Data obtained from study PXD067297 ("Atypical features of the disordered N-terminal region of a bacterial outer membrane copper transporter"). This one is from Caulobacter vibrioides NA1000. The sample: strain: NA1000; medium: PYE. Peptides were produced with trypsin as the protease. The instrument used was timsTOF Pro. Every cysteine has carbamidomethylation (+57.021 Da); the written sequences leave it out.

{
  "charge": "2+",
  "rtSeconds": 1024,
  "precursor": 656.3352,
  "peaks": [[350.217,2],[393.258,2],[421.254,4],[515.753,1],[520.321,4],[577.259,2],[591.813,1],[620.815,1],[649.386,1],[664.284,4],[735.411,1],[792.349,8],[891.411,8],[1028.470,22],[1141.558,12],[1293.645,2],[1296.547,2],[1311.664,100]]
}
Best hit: AVIHVQSSGREE - almost certain
Modified residues: none
Calculated monoisotopic mass: 1310.6579 Da
Error: -1.5 ppm
Explained intensity: 95%
Backbone bonds with an ion: 7 of 11
Source protein: ATP-dependent clp protease ATP-binding subunit ClpA (clpA, A0A0H3C9D6)
Species: Caulobacter vibrioides
Precursor neutral mass: 1310.656 Da
Order not shown by the fragments: S8-E12
Peak annotations:
y5	577.26
y6	664.28
y7	792.35
y8	891.41
y9	1028.47
y10	1141.56
y11^2	620.82
b4	421.25
b5	520.32
b7	735.41
a4	393.26
parent	1311.66
internal-VIH	350.22